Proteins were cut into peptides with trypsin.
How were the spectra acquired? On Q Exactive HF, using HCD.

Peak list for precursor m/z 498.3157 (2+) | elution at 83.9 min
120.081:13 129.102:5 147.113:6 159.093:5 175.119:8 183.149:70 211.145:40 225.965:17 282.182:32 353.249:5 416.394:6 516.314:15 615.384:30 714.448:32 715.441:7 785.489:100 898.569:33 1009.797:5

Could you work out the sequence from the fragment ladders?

Precursor m/z 498.3157, charge 2+, neutral mass 994.617 Da.

y series from the C-terminal end, starting value H2O + H+ (19.018):
y1 175.119: +156.101 = R
y(n) 516.314: +341.195 = an unassigned stretch
y(n) 615.384: +99.070 = V
y(n) 714.448: +99.064 = V
y(n) 785.489: +71.041 = A
y(n) 898.569: +113.080 = L/I
From: last y ion; to: whole peptide (MH+); difference: 97.06 = P

b series read N-terminus first; origin at a proton (1.007):
b2 211.145: +210.138 = a gap, perhaps L/I + P
b3 282.182: +71.037 = A

Combined: PLAVV[341.195]R. These steps give only the mass of each gap. Leu and Ile weigh the same, so both are written L.

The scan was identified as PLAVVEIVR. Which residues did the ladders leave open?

Gap 341.195 -> EIV (341.195)
Its calculated mass is 994.618 Da, and the precursor gives 994.617.

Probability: 0.99
Labelled peaks:
y1: 175.119
y4: 516.314
y5: 615.384
y6: 714.448
y7: 785.489
y8: 898.569
b2: 211.145
b3: 282.182
a2: 183.149